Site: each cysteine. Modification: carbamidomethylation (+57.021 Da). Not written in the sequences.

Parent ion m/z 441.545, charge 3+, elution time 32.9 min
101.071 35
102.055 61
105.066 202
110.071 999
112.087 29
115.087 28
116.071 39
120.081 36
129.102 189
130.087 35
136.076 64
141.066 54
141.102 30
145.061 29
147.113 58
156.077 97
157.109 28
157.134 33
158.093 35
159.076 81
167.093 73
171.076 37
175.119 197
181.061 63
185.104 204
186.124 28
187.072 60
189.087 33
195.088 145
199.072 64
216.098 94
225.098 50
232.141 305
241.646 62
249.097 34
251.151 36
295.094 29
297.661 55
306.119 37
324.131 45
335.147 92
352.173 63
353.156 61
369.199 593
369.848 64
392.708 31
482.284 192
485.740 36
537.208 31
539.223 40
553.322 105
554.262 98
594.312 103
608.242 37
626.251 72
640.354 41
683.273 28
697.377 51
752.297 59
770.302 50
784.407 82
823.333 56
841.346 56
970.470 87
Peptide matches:
  SQHGESGSAIHGR - 99%
PTMs: none
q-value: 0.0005
Assignments:
m/z 101.07: immonium Q
m/z 102.06: immonium E
m/z 110.07: immonium H
m/z 112.09: immonium R-NH3
m/z 141.07: internal SA-H2O
m/z 145.06: internal SG
m/z 157.11: y1-H2O
m/z 158.09: y1-NH3
m/z 159.08: internal SA
m/z 167.09: internal HG-CO
m/z 175.12: y1
m/z 185.10: y3++
m/z 187.07: internal GE
m/z 195.09: internal HG
m/z 199.07: b2-NH3
m/z 216.10: b2
m/z 232.14: y2
m/z 241.65: y4++
m/z 251.15: internal IH
m/z 306.12: internal HGE-H2O
m/z 324.13: internal HGE
m/z 335.15: b3-H2O
m/z 352.17: y3-NH3
m/z 353.16: b3
m/z 369.20: y3
m/z 369.85: y11+++
m/z 392.71: y8++
m/z 482.28: y4
m/z 485.74: y10++
m/z 539.22: b5
m/z 553.32: y5
m/z 608.24: b6-H2O
m/z 626.25: b6
m/z 640.35: y6
m/z 683.27: b7
m/z 697.38: y7
m/z 752.30: b8-H2O
m/z 770.30: b8
m/z 784.41: y8
m/z 823.33: b9-H2O
m/z 841.35: b9
m/z 970.47: y10

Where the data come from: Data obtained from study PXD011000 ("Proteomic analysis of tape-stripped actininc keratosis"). In terms of species, the sample is from Homo sapiens. Sample details: material: skin stratum corneum (tape strip); clinical group: actinic keratosis lesion. Digestion enzyme: trypsin. The peptide ions were fragmented by HCD; the mass spectrometer was Q Exactive.